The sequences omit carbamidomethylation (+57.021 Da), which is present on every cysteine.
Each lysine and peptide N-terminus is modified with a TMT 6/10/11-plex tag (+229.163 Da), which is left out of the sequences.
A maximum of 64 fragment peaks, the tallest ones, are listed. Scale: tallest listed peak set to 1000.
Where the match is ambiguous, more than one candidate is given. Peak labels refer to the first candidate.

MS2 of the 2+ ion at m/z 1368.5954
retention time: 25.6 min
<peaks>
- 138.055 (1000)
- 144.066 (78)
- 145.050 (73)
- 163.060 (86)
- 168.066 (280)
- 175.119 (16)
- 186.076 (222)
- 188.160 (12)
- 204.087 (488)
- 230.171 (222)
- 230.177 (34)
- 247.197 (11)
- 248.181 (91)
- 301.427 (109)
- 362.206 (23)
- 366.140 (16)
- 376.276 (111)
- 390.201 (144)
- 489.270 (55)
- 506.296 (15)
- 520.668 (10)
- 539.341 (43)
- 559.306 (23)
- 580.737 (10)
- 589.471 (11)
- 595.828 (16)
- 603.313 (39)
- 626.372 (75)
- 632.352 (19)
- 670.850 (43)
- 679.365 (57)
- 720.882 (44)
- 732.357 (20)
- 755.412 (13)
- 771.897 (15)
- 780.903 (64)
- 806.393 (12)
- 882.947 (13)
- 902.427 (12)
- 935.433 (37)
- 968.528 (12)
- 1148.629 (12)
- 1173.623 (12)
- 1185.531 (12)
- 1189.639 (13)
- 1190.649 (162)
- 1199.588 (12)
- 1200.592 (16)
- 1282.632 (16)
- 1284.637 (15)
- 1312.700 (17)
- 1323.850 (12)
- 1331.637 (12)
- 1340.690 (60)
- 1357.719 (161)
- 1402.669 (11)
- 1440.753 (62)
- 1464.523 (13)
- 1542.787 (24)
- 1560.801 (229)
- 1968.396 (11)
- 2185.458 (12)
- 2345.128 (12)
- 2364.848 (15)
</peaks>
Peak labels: 376.276 [y1 +K], 539.341 [y2 +Y], 626.372 [y3 +S], 755.412 [y4 +E], 968.528 [y6 +VN], 390.201 [b1 +C], 489.270 [b2 +V], 603.313 [b3 +N], 732.357 [b4 +E], 362.206 [a1], 138.055 [HexNAc fragment oxonium], 144.066 [HexNAc fragment oxonium], 168.066 [HexNAc-2H2O oxonium], 186.076 [HexNAc-H2O oxonium], 204.087 [HexNAc oxonium], 366.140 [HexHexNAc oxonium], 679.365 [Y0 2+], 780.903 [Y1 2+], 1357.719 [Y0], 1560.801 [Y1], 230.171 [tag ion]
Suggested sequence: CVN(+1378.48)ESYK (fairly high, 90%)
Calculated mass: 2735.1870 Da; Mass error: -3.9 ppm; Protein match: Palmitoyl-protein thioesterase 1 (Ppt1, O88531); Position in protein: 210-216; Organism: Mus musculus

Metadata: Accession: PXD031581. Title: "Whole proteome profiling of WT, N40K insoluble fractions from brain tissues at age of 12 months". The sample originates from Mus musculus. The sample: run type: fraction series; material: hippocampus; time: 12 months of age; extract: RIPA-insoluble fraction (8 M urea, 2% SDS); tmt mix: wild type and N40K transgenic; fraction: 35. The enzyme used for digestion was trypsin. Which instrument and fragmentation? Q Exactive HF and HCD.